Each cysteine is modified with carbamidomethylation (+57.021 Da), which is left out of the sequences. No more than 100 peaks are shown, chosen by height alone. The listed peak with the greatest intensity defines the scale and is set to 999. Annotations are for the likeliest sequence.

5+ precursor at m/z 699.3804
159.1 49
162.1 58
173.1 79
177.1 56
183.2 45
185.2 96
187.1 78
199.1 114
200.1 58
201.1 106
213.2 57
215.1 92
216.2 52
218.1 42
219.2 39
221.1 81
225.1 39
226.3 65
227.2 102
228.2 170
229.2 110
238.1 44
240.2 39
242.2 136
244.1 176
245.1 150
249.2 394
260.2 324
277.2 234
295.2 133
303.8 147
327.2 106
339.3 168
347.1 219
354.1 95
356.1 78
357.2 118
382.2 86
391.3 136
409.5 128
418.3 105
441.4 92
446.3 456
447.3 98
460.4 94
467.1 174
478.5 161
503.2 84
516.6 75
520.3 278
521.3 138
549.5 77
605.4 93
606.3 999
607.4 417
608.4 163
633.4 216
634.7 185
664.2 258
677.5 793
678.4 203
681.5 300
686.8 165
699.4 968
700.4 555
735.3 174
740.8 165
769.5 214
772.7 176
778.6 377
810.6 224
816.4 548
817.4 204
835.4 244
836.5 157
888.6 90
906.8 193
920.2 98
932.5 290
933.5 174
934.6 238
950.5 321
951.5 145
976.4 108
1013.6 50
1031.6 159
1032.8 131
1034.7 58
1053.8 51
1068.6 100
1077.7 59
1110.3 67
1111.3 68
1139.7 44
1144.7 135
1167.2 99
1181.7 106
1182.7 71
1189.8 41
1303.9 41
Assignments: 606.3 y5; 677.5 y6; 446.3 y4; 607.4 y5 iso1; 249.2 a2; 778.6 y7 or b20^3; 260.2 y2; 932.5 y9-NH3; 520.3 b4; 835.4 y8; 277.2 b2; 633.4 b5; 678.4 y6 iso1; 933.5 y9-NH3 iso1; 339.3 y6^2; 478.5 b8^2; 836.5 y8 iso1; 303.8 y5^2; 242.2 y2-H2O; 391.3 b3; 1181.7 b10; 418.3 y8^2; 447.3 y4 iso1; 605.4 a5; 1182.7 b10 iso1; 1110.3 b19^2; 1053.8 b18^2
Sequence: YLNEIKPPIIHYDLKPGNILLVNGTACGEIK (fairly high, 90%)
Modified residues: only the fixed ones; Precursor mass error: -5.6 ppm; Bond coverage: 13 of 30; From protein: Serine/threonine-protein kinase tousled-like 2 (TLK2, Q86UE8); Species: Homo sapiens; Neutral mass: 3491.866 Da; Residues whose order the peaks leave open: Y1-L2, K6-P8, H11-N18, L20-N23, G24-T25, G28-E29, I30-K31

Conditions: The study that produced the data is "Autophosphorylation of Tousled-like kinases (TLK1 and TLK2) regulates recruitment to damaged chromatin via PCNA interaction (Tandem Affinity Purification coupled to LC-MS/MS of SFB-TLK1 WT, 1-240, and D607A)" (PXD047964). The sample derives from Homo sapiens. Cleavage enzyme: trypsin. Acquisition was done on Orbitrap Fusion Lumos. The fragment scans are low resolution (about ±0.5 m/z).